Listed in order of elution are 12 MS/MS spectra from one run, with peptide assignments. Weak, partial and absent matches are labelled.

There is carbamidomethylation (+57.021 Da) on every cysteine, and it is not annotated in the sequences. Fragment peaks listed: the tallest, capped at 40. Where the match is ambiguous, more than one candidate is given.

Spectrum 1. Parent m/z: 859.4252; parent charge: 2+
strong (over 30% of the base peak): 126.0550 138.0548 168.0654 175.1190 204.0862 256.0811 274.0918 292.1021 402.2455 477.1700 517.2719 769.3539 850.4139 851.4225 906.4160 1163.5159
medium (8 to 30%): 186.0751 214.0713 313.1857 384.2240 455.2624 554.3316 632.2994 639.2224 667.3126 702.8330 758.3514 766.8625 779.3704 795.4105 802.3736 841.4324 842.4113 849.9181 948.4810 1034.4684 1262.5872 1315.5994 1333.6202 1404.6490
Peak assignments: 175.1190: y1 +R; 402.2455: y4 +GGI; 517.2719: y5 +D; 632.2994: y6 +D; 769.3539: y7 +H; 906.4160: y8 +H; 1034.4684: y9 +Q; 1163.5159: y10 +E; 1262.5872: y11 +V; 1333.6202: y12 +A; 667.3126: y12²⁺; 1404.6490: y13 +A; 702.8330: y13²⁺; 766.8625: y14²⁺ +Q; 802.3736: y15²⁺ +A; 313.1857: b3 +LAQ; 384.2240: b4 +A; 455.2624: b5 +A; 554.3316: b6 +V; 948.4810: b9 +EQH; 1315.5994: b12 +HDD; 758.3514: y14-NH3²⁺; 849.9181: precursor-H2O²⁺; 850.4139: precursor-NH3²⁺
Peptide call: LAQAAVEQHHDDGGIR with an M+1 precursor - 99%
Molecular formula: C71H113N25O25; Intensity explained: 48%; Cleavages seen: 13 of 15

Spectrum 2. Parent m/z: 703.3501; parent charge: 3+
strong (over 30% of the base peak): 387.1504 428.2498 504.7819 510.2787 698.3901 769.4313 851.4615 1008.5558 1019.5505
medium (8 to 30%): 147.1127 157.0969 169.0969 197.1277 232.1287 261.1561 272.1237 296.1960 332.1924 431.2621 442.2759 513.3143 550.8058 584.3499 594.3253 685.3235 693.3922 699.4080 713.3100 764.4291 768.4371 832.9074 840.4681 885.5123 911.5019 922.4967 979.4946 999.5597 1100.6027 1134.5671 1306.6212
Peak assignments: 147.1127: y1 +K; 685.3235: b6
Peptide call: YDHVAVGTGTM[+15.9949]QQNQSLIK with an M+2 precursor - 35%

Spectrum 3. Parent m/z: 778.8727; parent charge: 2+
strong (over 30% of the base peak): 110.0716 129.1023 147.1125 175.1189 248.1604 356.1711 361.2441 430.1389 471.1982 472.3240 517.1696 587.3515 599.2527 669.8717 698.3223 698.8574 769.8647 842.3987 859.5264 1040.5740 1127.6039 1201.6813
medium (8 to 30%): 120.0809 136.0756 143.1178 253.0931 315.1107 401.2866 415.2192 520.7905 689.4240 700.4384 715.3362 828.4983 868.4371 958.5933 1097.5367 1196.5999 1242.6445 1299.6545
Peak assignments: 175.1189: y1 +R; 401.2866: y3 +LI; 472.3240: y4 +A; 587.3515: y5 +N[+0.9840]; 700.4384: y6 +L; 828.4983: y7 +Q; 1040.5740: y9 +PD; 520.7905: y9²⁺; 1127.6039: y10 +S; 1299.6545: y12 +GD; 698.8574: y13²⁺ +P; 315.1107: b3 +CPG; 430.1389: b4 +D; 517.1696: b5 +S; 769.8647: precursor-H2O²⁺
Peptide call: CPGDSPDQLN[+0.9840]ALIR - 99%
Molecular formula: C64H105N19O24S; Intensity explained: 45%; Cleavages seen: 11 of 13

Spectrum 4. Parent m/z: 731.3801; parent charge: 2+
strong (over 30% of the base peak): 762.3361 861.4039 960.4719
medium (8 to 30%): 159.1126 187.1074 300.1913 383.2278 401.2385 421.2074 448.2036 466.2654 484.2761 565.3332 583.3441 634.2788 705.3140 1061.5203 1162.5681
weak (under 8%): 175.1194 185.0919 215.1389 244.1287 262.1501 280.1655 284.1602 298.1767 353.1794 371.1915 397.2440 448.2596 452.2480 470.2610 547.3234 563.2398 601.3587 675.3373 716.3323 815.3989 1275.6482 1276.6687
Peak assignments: 175.1194: y1 +R; 262.1501: y2 +S; 563.2398: y5 +DS[+27.9949]A; 634.2788: y6 +A; 705.3140: y7 +A; 762.3361: y8 +G; 861.4039: y9 +V; 960.4719: y10 +V; 1061.5203: y11 +T; 1162.5681: y12 +T; 1275.6482: y13 +I; 187.1074: b2 +SV; 300.1913: b3 +I; 401.2385: b4 +T; 601.3587: b6 +TV; 383.2278: b4-H2O; 484.2761: b5-H2O; 583.3441: b6-H2O; 159.1126: a2; 215.1389: internal-IT
Peptide call: SVITTVVGAADS[+27.9949]ASR - 80% / SVITTVVGAADSAS[+27.9949]R - 5%

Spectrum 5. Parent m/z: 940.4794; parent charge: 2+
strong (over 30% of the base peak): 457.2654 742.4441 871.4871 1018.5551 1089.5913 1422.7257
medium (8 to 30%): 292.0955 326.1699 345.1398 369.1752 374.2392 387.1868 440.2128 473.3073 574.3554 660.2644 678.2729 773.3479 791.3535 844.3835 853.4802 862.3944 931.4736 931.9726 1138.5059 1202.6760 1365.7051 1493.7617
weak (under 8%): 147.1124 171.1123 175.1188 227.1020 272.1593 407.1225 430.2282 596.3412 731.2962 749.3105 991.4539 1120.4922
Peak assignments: 147.1124: y1 +K; 374.2392: y3 +NI; 473.3073: y4 +V; 574.3554: y5 +T; 742.4441: y7 +PA; 871.4871: y8 +E; 1018.5551: y9 +F; 1089.5913: y10 +A; 1202.6760: y11 +L; 1365.7051: y12 +M[+31.9898]; 1422.7257: y13 +G; 1493.7617: y14 +A; 171.1123: b2 +LG; 272.1593: b3 +T; 387.1868: b4 +D; 678.2729: b7 +AGM[+31.9898]; 791.3535: b8 +L; 862.3944: b9 +A; 1138.5059: b11 +FE; 853.4802: y8-H2O; 369.1752: b4-H2O; 440.2128: b5-H2O; 660.2644: b7-H2O; 773.3479: b8-H2O; 844.3835: b9-H2O; 991.4539: b10-H2O; 1120.4922: b11-H2O; 931.4736: precursor-H2O²⁺; 227.1020: internal-EP; 292.0955: internal-AGM[+31.9898]; 345.1398: internal-GTDA; 407.1225: internal-DAGM[+31.9898]; 596.3412: internal-PATVNI; 931.9726: precursor-H2O²⁺ iso1
Peptide call: LGTDAGM[+31.9898]LAFEPATVNIK - 90%
Molecular formula: C82H134N20O28S; Intensity explained: 90%; Cleavages seen: 14 of 17

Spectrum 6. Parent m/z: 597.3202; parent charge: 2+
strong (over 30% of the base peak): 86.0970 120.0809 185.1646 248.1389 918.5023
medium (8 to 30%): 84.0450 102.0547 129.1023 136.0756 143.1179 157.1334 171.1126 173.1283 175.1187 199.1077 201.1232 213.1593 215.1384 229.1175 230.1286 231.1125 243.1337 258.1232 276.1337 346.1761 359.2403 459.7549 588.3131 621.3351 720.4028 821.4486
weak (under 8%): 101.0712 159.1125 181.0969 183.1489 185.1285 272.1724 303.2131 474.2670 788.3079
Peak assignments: 175.1187: y1 +R; 359.2403: y3 +AI; 474.2670: y4 +D; 621.3351: y5 +F; 720.4028: y6 +V; 821.4486: y7 +T; 918.5023: y8 +P; 459.7549: y8²⁺; 276.1337: b2 +QF; 258.1232: b2-H2O; 101.0712: a1; 248.1389: a2; 588.3131: precursor-H2O²⁺; 157.1334: internal-AI-CO; 171.1126: internal-PT-CO; 173.1283: internal-TV-CO; 181.0969: internal-PT-H2O; 185.1285: internal-AI; 199.1077: internal-PT; 201.1232: internal-TV; 346.1761: internal-FPT; 84.0450: imm Q-NH3; 86.0970: imm L/I; 120.0809: imm F
Peptide call: QFPTVFDAIR - 99%
Molecular formula: C56H84N14O15; Intensity explained: 70%; Cleavages seen: 7 of 9

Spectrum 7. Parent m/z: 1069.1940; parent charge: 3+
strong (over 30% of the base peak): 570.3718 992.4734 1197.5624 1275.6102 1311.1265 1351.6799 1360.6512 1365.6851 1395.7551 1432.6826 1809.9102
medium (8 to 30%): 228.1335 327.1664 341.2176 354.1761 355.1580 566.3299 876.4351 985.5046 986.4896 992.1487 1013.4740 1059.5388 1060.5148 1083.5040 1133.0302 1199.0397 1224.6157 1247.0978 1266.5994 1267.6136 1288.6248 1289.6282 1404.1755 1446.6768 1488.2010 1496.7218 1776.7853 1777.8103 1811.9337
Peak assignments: 570.3718: y5; 985.5046: y9; 1288.6248: y12 +STD; 1446.6768: y14 +GT; 1776.7853: y17 +NSE; 1083.5040: y20²⁺ +EFL; 1133.0302: y21²⁺ +V; 1197.5624: y22²⁺ +E; 1247.0978: y23²⁺ +V; 1275.6102: y24²⁺ +G; 1311.1265: y25²⁺ +A; 1360.6512: y26²⁺ +V; 1404.1755: y27²⁺ +S; 1432.6826: y28²⁺ +G; 1496.7218: y29²⁺ +Q; 341.2176: b3 +LVQ; 1266.5994: y24-H2O²⁺; 1488.2010: y29-NH3²⁺; 566.3299: b6-H2O; 228.1335: internal-VQ; 1289.6282: y12 iso1
Peptide call: LVQGSVAGVEVEFLNSEGTSTDENGDPIRGK with an M+1 precursor - 99%
Molecular formula: C135H218N38O52; Intensity explained: 63%; Cleavages seen: 15 of 30

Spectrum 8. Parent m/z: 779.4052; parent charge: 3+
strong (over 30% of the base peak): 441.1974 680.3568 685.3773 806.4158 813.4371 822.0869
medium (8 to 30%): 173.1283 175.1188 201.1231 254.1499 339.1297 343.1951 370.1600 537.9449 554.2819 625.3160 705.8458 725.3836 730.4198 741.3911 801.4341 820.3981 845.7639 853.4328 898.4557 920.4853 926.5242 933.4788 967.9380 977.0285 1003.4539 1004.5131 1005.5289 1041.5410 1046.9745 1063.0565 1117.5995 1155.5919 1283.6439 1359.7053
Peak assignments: no assignments
Peptide call: unidentified

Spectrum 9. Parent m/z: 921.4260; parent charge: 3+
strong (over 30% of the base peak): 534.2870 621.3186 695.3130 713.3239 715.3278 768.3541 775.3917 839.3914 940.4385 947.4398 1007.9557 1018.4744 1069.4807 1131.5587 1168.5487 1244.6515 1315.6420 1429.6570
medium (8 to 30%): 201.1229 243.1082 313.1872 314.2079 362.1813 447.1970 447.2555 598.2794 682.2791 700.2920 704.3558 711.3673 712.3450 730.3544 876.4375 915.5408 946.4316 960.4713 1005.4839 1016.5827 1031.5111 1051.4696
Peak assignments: 447.2555: y5; 534.2870: y6 +S; 621.3186: y7 +S; 768.3541: y8 +M[+15.9949]; 839.3914: y9 +A; 940.4385: y10 +T; 1069.4807: y11 +E; 1168.5487: y12 +V; 243.1082: b3 +AGN; 447.1970: b5 +FG; 730.3544: b8 +PSV; 704.3558: y8-CH4SO; 775.3917: y9-CH4SO; 876.4375: y10-CH4SO; 1005.4839: y11-CH4SO; 1051.4696: y11-H2O; 1007.9557: y19-H2O²⁺; 712.3450: b8-H2O; 713.3239: b8-NH3
Peptide call: AGNFGPSVW[+15.9949]DEGLTFVETAM[+15.9949]SSGGSVK - 40%

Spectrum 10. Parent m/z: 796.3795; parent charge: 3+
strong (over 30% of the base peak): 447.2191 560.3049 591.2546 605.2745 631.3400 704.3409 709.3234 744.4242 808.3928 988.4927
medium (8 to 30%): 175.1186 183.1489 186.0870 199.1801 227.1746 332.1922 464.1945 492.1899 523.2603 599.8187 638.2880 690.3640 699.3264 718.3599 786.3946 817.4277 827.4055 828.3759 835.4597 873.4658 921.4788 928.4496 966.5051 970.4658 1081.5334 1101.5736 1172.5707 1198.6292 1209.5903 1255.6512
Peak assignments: 175.1186: y1 +R; 523.2603: y4 +YGQ; 638.2880: y5 +D; 709.3234: y6 +A; 808.3928: y7 +V; 921.4788: y8 +L; 718.3599: b7-H2O; 817.4277: b8-H2O
Peptide call: GVFPTSFVEENEELVADYGQR with an M+1 precursor - 90%
Molecular formula: C106H156N26O37; Intensity explained: 17%; Cleavages seen: 6 of 20

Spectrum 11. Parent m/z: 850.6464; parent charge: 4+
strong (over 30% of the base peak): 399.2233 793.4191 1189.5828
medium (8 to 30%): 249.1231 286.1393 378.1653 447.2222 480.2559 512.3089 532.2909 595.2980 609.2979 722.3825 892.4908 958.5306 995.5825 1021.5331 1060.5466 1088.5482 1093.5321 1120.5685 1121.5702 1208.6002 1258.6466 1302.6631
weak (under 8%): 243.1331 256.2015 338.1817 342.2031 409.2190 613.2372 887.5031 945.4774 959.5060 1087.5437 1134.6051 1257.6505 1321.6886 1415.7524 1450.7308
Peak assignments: 338.1817: y2 +YR; 409.2190: y3 +A; 480.2559: y4 +A; 609.2979: y5 +E; 722.3825: y6 +I; 793.4191: y7 +A; 892.4908: y8 +V; 1021.5331: y9 +E; 1134.6051: y10 +L; 613.2372: b5; 342.2031: internal-LEV
Peptide call: VHSECPFSSVNDQYAATGNEALEVAIEAAYR with an M+1 precursor - 85%
Molecular formula: C146H220N40O52S; Intensity explained: 29%; Cleavages seen: 10 of 30

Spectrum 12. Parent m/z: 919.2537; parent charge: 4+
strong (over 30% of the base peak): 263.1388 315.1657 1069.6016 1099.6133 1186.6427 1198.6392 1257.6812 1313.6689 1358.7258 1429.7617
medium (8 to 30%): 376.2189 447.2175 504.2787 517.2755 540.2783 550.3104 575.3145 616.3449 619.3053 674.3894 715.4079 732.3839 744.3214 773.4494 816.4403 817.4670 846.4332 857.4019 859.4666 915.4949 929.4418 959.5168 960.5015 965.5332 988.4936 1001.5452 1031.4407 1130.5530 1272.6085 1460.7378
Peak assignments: 504.2787: y4; 575.3145: y5 +A; 674.3894: y6 +V; 773.4494: y7 +V; 1099.6133: y10 +PTQ; 550.3104: y10²⁺; 1186.6427: y11 +S; 1257.6812: y12 +A; 1358.7258: y13 +T; 1429.7617: y14 +A; 315.1657: b3 +SVQ; 540.2783: b6 +PGA; 1198.6392: b27-H2O²⁺
Peptide call: SVQPGAPAAGAGLKPGDVITAINGVATASPTQVVATVER with an M+3 precursor - 80% / SVQPGAPAAGAGLKPGDVITAIN[+0.9840]GVATASPTQVVATVER with an M+2 precursor - 10%

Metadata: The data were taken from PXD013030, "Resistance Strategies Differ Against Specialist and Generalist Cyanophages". The sample: organism: Synechococcus; treatment: cyanophage infection. Proteins were digested with trypsin. Instrument: Q Exactive, HCD.